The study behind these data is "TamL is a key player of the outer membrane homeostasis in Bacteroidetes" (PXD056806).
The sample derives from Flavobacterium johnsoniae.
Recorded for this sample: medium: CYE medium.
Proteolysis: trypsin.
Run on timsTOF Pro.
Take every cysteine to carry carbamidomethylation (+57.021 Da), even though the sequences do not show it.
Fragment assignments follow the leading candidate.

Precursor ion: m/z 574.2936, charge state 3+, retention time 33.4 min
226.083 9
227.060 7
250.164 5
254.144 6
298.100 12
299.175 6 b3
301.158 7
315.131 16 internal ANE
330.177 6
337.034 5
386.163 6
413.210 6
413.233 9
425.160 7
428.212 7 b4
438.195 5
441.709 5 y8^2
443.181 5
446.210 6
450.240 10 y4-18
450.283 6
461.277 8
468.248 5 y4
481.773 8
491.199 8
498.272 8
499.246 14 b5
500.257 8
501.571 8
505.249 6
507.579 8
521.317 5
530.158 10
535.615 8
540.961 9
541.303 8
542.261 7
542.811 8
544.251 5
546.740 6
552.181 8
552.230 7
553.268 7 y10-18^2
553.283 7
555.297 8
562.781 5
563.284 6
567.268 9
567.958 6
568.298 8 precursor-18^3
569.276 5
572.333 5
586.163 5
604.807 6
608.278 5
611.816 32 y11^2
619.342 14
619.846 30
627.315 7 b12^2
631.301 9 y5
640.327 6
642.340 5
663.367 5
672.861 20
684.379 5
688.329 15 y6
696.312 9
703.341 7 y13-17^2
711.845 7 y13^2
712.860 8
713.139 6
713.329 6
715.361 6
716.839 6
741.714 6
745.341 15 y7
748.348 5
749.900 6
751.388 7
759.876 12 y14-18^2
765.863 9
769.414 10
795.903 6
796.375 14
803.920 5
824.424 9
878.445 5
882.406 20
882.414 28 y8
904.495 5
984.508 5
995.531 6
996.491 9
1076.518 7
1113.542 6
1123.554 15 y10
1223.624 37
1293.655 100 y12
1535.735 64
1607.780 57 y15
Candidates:
- IANEAVQIHGGYGYTK, probability 99%
Modified residues: none | Chemical formula: C77H117N21O24 | Matched intensity: 36% | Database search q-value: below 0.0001 | Order taken from the database: A2-N3, Q7-I8, G13-K16